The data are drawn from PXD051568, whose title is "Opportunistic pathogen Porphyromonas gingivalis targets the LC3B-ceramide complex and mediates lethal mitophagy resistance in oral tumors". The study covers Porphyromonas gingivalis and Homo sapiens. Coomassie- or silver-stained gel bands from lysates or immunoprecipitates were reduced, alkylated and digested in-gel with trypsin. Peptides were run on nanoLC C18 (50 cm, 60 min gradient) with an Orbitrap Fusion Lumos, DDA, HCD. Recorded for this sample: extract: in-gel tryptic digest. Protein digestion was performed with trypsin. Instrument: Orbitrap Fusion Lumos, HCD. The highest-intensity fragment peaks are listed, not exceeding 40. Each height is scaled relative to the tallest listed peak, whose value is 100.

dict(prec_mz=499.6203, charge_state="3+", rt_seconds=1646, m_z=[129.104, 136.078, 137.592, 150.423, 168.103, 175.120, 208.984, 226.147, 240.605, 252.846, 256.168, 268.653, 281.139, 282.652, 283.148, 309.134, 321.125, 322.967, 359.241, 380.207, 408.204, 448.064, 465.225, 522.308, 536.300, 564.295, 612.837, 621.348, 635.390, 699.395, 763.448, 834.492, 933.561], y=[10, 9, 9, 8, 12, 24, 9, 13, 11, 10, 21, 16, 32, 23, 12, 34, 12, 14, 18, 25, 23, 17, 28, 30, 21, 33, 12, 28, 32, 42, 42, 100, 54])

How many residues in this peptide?
It contains 14 residues.

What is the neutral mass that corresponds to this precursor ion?
Computed: 1495.839 Da. Method: (m/z − 1.00728) × 3.

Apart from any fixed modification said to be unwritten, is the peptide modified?
Yes, this peptide has formylation on K2.

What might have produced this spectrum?
VK(+27.99)GGGHVAQIYAIR
Chance of being right: 0.90
Alternative assignments: none in contention

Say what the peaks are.
136.078 = Imm-Y, 175.120 = y1+, 256.168 = b2+, 282.652 = b6++, 309.134 = int(GGGH), 359.241 = y3+, 522.308 = y4+, 536.300 = a6+, 564.295 = b6+, 612.837 = y12-NH3++, 621.348 = y12++, 635.390 = y5+, 699.395 = y13++, 763.448 = y6+, 834.492 = y7+, 933.561 = y8+